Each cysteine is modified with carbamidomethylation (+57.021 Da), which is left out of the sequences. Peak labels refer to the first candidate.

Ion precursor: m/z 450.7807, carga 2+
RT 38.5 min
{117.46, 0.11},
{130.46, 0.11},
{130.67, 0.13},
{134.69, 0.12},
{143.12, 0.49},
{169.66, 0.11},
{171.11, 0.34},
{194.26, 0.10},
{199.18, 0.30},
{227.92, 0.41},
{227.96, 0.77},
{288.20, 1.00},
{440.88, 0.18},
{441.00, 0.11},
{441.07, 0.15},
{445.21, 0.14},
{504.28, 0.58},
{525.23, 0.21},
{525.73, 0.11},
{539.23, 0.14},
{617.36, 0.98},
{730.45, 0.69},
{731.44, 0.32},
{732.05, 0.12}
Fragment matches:
288.20 → y2 +LR
504.28 → y4 +TD
617.36 → y5 +I
730.45 → y6 +I
171.11 → b2 +AV
143.12 → a2
Proposed sequence: AVIITDLR (confidence 95%)
Molecular formula: C40H73N11O12
Calculated mass: 899.5440 Da
Intensity explained: 53%
Backbone bonds with an ion: 4 of 7
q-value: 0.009
From protein: STAM-binding protein (STAMBP, A0A0P6K7S6)
Order not fixed by the main ion series: A1-V2, T5-D6, L7-R8

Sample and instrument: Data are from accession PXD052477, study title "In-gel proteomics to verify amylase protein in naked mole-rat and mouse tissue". Organisms in this study: Mus musculus and Heterocephalus glaber. Tissue homogenized in RIPA, SDS-PAGE, gel bands (22-65 kDa) excised, reduced, alkylated, trypsin digested, StageTip cleanup; nanoLC C18 on Orbitrap Exploris 480 with FAIMS (-40/-60 V), DDA top 12. Experimental condition: extract: in-gel tryptic digest. The protease here was trypsin. MS/MS on Orbitrap Exploris 480, fragmentation by HCD.